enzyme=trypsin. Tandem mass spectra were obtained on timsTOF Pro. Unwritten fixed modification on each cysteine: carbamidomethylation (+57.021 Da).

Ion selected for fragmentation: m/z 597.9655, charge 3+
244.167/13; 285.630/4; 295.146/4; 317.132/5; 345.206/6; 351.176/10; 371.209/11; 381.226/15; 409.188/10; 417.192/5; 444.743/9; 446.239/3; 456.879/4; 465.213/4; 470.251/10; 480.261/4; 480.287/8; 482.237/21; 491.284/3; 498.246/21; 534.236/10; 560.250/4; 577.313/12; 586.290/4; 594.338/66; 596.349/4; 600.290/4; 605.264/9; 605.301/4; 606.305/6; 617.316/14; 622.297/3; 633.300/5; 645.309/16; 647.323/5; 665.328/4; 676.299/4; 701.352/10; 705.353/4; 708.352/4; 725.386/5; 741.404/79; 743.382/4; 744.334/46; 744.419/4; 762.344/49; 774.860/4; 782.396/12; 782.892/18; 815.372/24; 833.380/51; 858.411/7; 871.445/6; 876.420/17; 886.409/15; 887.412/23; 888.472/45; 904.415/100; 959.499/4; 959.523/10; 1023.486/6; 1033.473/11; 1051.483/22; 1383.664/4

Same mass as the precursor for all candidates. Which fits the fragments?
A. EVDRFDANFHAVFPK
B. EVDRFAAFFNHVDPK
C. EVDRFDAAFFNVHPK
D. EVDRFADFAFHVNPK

(C)
The counts of b and y ions that match are 9 for A, 4 for B, 18 for C and 12 for D.

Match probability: 0.99
Peak assignments: 904.415 -> b8 | 741.404 -> y6 | 594.338 -> y5 | 833.380 -> b7 | 762.344 -> b6 | 744.334 -> b6-H2O | 888.472 -> y7 | 815.372 -> b7-H2O | 1051.483 -> b9 | 482.237 -> b4-H2O | 498.246 -> int FNVH | 782.892 -> y13^2 isotope | 876.420 -> a8 | 381.226 -> y3 | 886.409 -> b8-H2O | 244.167 -> y2 | 577.313 -> y5-NH3 | 782.396 -> y13^2 | 371.209 -> y6^2 | 1033.473 -> b9-H2O | 409.188 -> int FFN | 534.236 -> int DRFD | 351.176 -> int NVH | 444.743 -> y7^2 | 480.287 -> y4 | 1023.486 -> a9 | 871.445 -> y7-NH3 | 647.323 -> b5 | 417.192 -> b7^2 | 295.146 -> int FF | 480.261 -> y8^2 | 959.499 -> y8 | 774.860 -> b13^2